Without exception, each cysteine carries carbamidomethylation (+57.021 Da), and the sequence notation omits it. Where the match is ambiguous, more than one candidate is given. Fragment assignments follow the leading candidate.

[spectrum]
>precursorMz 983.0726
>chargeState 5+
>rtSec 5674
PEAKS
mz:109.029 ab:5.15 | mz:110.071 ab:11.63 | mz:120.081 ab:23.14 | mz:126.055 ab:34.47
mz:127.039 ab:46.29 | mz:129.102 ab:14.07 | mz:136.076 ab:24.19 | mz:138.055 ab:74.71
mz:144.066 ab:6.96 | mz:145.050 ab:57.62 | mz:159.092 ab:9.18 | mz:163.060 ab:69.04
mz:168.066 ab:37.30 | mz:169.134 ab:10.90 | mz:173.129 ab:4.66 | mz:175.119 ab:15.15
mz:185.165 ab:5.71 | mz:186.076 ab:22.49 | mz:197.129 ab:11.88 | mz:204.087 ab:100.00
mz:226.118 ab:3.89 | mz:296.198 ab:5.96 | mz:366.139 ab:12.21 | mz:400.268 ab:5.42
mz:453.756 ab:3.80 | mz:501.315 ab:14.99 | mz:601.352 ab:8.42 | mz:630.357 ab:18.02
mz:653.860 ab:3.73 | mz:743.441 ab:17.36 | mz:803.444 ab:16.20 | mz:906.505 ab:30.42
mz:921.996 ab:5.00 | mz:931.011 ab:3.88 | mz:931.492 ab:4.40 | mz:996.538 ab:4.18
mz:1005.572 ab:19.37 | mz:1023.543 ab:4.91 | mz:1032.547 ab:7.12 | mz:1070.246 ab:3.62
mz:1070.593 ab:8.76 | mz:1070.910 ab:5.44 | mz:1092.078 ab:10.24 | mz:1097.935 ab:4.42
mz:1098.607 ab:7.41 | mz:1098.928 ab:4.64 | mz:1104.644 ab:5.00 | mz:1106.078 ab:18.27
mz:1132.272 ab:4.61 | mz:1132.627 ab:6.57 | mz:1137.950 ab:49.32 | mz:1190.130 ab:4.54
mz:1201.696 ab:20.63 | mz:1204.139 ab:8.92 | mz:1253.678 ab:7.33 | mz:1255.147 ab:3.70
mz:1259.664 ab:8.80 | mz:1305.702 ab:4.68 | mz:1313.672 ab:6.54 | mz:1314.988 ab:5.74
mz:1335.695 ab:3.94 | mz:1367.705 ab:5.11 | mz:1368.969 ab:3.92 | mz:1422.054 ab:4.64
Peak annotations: 175.119 [y1], 400.268 [y3], 501.315 [y4], 630.357 [y5], 743.441 [y6], 906.505 [y7], 453.756 [y7 2+], 1005.572 [y8], 1104.644 [y9], 1201.696 [y10], 601.352 [y10 2+], 803.444 [b7], 931.011 [b16 2+], 921.996 [b16-H2O 2+], 138.055 [ox HexNAc fragment], 144.066 [ox HexNAc fragment], 168.066 [ox HexNAc-2H2O], 186.076 [ox HexNAc-H2O], 204.087 [ox HexNAc], 366.139 [ox HexHexNAc], 1137.950 [Y1 3+], 1259.664 [Y3 3+], 1313.672 [Y4 3+], 1367.705 [Y5 3+], 169.134 [internal PV-CO], 197.129 [internal PV], 296.198 [internal PVV], 120.081 [imm(F)], 136.076 [imm(Y)]
Interpretation: FRVVSVDISFRPLN[+1702.5813]ETFPVVYIETPKR
Estimated confidence: 90%
Theoretical neutral mass: 4910.3258 Da
Error: +0.2 ppm
Share of listed intensity explained: 59%
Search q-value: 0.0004
Source protein: Pregnancy zone protein (Pzp, Q61838)
Location: 144-170
Organism: Mus musculus

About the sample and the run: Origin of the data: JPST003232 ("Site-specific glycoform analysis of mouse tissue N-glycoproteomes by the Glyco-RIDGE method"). Material from Mus musculus was analysed. Experimental condition: material: liver. The protease here was trypsin. The instrument was LTQ Orbitrap Velos.